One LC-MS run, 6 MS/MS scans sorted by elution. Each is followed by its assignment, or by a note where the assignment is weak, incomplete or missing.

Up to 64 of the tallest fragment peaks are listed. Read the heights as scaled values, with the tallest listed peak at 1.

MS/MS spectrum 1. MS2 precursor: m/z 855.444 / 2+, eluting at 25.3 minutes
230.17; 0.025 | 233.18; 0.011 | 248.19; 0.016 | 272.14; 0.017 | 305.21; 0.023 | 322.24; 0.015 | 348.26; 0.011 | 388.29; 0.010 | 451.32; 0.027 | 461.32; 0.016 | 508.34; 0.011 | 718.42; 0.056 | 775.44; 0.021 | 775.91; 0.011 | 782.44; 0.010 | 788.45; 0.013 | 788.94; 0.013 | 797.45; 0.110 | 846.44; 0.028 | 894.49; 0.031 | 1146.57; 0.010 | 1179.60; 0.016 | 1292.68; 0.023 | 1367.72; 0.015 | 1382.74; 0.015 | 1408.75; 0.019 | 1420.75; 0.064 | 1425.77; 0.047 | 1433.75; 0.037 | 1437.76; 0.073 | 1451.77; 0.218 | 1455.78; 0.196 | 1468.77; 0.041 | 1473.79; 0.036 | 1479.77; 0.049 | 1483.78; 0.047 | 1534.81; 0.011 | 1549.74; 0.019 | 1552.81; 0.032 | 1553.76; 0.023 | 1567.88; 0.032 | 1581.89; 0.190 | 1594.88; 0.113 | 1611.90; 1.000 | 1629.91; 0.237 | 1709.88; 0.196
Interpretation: [+304.2071]-RTSS[+79.9663]GGGGGTGK[+304.2071], 40%; [+304.2071]-RTS[+79.9663]SGGGGGTGK[+304.2071], 30%; [+304.2071]-RT[+79.9663]SSGGGGGTGK[+304.2071], 15%
Peak labels for the leading candidate:
prec: 1709.88
b4-98: 718.42
y8: 894.49
prec-18^2: 846.44
y1: 451.32
tag ion: 305.21
b5-98: 775.44
b1: 461.32
y2: 508.34

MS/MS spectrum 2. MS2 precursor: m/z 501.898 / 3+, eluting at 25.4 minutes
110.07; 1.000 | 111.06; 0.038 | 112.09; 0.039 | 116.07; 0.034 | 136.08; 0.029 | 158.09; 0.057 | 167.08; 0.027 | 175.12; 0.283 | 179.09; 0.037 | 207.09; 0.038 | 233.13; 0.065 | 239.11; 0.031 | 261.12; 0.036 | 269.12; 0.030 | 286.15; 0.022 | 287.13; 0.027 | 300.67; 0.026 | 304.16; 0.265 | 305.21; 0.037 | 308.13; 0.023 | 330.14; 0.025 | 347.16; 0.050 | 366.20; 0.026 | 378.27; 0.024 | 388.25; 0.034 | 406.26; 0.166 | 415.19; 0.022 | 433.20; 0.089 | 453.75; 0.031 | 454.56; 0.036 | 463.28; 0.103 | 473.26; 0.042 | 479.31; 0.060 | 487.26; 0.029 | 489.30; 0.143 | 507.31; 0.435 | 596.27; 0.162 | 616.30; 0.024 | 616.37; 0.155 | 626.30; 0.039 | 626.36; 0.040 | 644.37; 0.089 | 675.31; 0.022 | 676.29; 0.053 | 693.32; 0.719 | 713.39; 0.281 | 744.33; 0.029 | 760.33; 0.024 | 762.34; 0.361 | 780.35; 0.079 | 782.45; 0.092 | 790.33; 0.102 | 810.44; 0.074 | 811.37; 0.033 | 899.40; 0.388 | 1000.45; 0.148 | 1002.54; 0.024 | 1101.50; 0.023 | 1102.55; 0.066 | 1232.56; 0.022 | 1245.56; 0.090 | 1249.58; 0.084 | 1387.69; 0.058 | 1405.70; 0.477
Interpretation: [+304.2071]-TTHS[+79.9663]PYEER, 99%
Peak labels:
imm. H: 110.07
y5: 693.32
b2: 507.31
y7-98: 899.40
y6-98: 762.34
y1: 175.12
b4-98: 713.39
y2: 304.16
b1: 406.26
y4: 596.27
a3: 616.37
y8-98: 1000.45
b2-18: 489.30
y3: 433.20
b3: 644.37
b5-98: 810.44
b7-98: 1102.55
int(PY-28): 233.13
a2: 479.31
y1-17: 158.09
y5-17: 676.29
y5^2: 347.16
b3-18: 626.36
imm. R-17: 112.09
tag ion: 305.21
int(PY): 261.12
b4: 811.37
int(TH): 239.11
b6-98^2: 487.26
imm. Y: 136.08
y2-17: 287.13
a1: 378.27
b8-98^2: 616.30
y5-18: 675.31
y2-18: 286.15
y3-18: 415.19

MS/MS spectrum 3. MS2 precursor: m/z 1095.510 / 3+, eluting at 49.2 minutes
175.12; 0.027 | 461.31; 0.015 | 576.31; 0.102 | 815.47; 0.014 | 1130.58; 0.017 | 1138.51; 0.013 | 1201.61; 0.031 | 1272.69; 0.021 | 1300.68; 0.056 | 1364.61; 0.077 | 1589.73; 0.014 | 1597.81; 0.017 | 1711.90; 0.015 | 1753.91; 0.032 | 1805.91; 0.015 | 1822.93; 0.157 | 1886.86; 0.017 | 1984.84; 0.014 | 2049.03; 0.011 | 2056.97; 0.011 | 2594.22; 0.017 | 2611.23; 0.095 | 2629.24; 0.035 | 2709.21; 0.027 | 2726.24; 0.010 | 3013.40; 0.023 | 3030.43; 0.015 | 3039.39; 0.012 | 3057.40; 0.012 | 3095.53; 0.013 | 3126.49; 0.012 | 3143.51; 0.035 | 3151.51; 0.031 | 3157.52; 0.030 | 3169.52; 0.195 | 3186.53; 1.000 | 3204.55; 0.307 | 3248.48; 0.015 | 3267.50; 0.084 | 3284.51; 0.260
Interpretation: [+304.2071]-RGPAEGEEAVPAERS[+79.9663]PEC[+57.0215]STVDGGSTVR, 90%
Peak labels:
prec: 3284.51
b15-98: 1822.93
y6: 576.31
b22-98: 2611.23
y13: 1364.61
b10: 1300.68
b14: 1753.91
b9: 1201.61
b22: 2709.21
y1: 175.12
a10: 1272.69
b13: 1597.81
b8: 1130.58
y18-98: 1886.86
b1: 461.31
b5: 815.47
y15-98: 1589.73
y18: 1984.84
y11: 1138.51
y20-98: 2056.97
b17-98: 2049.03
y27-98: 2726.24

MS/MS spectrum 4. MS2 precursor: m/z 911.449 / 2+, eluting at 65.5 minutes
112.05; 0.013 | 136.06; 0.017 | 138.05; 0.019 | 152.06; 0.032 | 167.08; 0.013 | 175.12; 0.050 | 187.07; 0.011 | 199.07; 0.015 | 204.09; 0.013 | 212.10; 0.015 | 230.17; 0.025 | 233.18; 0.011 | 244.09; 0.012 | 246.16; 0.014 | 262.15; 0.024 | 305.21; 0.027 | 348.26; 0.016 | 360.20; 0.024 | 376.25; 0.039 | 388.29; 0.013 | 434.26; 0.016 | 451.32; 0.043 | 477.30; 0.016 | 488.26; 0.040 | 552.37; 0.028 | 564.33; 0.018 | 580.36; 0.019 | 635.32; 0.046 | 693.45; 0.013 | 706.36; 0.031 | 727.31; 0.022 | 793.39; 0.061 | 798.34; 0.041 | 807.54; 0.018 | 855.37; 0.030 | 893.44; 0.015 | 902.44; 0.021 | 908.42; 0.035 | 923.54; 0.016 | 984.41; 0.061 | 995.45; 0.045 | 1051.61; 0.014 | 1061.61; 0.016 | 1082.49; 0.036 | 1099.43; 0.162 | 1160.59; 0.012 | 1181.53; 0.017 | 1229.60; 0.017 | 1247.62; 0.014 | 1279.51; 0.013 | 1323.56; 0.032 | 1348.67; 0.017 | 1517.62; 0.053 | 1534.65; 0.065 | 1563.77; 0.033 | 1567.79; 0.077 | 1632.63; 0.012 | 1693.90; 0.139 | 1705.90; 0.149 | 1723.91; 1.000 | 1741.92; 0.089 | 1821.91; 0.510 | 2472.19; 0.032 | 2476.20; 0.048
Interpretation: [+304.2071]-ATSPSTLVS[+79.9663]TGSSSR, 30%; [+304.2071]-ATSPSTLVSTGSS[+79.9663]SR, 20%; [+304.2071]-ATSPSTLVSTGS[+79.9663]SSR, 20%; [+304.2071]-ATSPSTLVST[+79.9663]GSSSR, 15%
Peak labels for the leading candidate:
y1: 175.12
b1: 376.25
tag ion: 305.21
y2: 262.15
prec-18^2: 902.44
b3: 564.33
y14-98: 1348.67
b2: 477.30
a1: 348.26
b8: 1061.61
y13-98: 1247.62
y12-98: 1160.59

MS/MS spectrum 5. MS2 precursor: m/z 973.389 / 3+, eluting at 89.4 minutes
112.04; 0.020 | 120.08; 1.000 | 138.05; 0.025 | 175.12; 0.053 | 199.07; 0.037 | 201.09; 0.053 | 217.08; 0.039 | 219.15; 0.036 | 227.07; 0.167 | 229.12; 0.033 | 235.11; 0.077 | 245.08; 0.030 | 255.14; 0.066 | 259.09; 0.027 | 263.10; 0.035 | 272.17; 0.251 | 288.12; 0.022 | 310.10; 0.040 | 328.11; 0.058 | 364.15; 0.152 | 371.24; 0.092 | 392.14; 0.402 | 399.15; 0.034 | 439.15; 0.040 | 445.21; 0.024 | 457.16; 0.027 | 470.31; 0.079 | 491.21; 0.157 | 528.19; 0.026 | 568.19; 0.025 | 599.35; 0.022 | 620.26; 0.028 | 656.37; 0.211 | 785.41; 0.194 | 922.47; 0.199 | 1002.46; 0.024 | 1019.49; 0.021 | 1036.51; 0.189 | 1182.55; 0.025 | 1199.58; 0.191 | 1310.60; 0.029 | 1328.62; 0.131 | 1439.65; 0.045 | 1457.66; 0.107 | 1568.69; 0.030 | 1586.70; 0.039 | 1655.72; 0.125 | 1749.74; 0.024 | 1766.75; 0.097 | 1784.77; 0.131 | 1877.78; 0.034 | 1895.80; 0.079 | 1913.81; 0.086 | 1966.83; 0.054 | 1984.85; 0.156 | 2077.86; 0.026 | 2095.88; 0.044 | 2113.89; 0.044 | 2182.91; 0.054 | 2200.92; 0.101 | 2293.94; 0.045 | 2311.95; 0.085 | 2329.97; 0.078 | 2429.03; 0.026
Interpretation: [+42.0106]-SDFVESEAEES[+79.9663]EEEYNHEGEVVPR, 80%; [+42.0106]-SDFVES[+79.9663]EAEESEEEYNHEGEVVPR, 15%
Peak labels for the leading candidate:
imm. F: 120.08
b3: 392.14
y2: 272.17
y6: 656.37
y8: 922.47
y7: 785.41
y10: 1199.58
y9: 1036.51
b2-18: 227.07
b4: 491.21
y17-98: 1984.85
a3: 364.15
y11: 1328.62
y15-98: 1784.77
y14-98: 1655.72
y12: 1457.66
y19-98: 2200.92
y3: 371.24
y16-98: 1913.81
y4: 470.31
y20-98: 2329.97
int(DF-28): 235.11
y2-17: 255.14
int(EA): 201.09
y1: 175.12
y12-18: 1439.65
y18-98: 2113.89
y13: 1586.70
a2: 217.08
int(DF): 263.10
int(VE): 229.12
y13-18: 1568.69
b2: 245.08
y11-18: 1310.60
b5: 620.26
int(EE): 259.09
y21-98: 2429.03
y10-17: 1182.55
int(SEA): 288.12
y5: 599.35
y9-17: 1019.49

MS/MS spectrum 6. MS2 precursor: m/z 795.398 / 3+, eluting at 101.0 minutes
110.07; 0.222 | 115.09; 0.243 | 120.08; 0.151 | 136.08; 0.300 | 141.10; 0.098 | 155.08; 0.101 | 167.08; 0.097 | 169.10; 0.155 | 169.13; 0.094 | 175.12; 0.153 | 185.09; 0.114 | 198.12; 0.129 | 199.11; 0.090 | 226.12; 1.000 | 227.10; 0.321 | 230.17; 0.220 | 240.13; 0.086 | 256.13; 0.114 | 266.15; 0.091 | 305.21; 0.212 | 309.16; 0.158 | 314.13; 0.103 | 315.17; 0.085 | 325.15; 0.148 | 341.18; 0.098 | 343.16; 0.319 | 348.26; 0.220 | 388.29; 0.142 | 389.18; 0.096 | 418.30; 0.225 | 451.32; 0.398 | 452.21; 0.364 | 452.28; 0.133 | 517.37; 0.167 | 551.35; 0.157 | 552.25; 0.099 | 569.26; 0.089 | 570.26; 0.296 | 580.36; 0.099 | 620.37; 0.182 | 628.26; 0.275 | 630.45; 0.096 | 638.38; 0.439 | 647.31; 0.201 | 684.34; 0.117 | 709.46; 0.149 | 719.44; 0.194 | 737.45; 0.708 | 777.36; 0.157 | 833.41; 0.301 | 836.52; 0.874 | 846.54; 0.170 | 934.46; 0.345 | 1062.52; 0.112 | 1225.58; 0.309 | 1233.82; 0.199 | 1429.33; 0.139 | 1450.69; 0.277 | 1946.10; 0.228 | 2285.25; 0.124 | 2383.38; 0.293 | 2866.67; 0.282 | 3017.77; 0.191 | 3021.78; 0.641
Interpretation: [+304.2071]-FVSVVPQYQTSVS[+79.9663]SAGSTR, 40%; [+304.2071]-FVSVVPQYQTSVSS[+79.9663]AGSTR, 35%; [+304.2071]-FVSVVPQYQTSVSSAGS[+79.9663]TR, 15%; [+304.2071]-FVSVVPQYQTSVSSAGST[+79.9663]R, 5%
Peak labels for the leading candidate:
b5: 836.52
b4: 737.45
b3: 638.38
y10-98: 934.46
y12-98: 1225.58
y9-98: 833.41
imm. Y: 136.08
y14-98: 1450.69
tag ion: 305.21
y7-98: 647.31
b4-18: 719.44
b3-18: 620.37
b2: 551.35
y1: 175.12
imm. F: 120.08
a4: 709.46
b1: 452.28
y11-98: 1062.52
int(PQY): 389.18

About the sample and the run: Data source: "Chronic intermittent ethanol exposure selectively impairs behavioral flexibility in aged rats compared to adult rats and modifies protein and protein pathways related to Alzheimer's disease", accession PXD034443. Origin (species): Rattus norvegicus. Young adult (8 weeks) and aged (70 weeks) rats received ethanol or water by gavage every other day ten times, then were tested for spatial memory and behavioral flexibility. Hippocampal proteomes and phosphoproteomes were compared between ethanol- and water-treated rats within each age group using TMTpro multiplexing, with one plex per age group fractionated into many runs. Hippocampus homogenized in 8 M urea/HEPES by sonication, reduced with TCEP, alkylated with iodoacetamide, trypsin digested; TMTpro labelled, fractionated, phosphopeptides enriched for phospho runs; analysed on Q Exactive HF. The sample: material: hippocampus; time: aged (70 weeks old at start); extract: phosphopeptide enrichment; tmt mix: ethanol gavage and water gavage rats; fraction: 11. Peptides were generated by digestion with trypsin. The instrument was Q Exactive HF.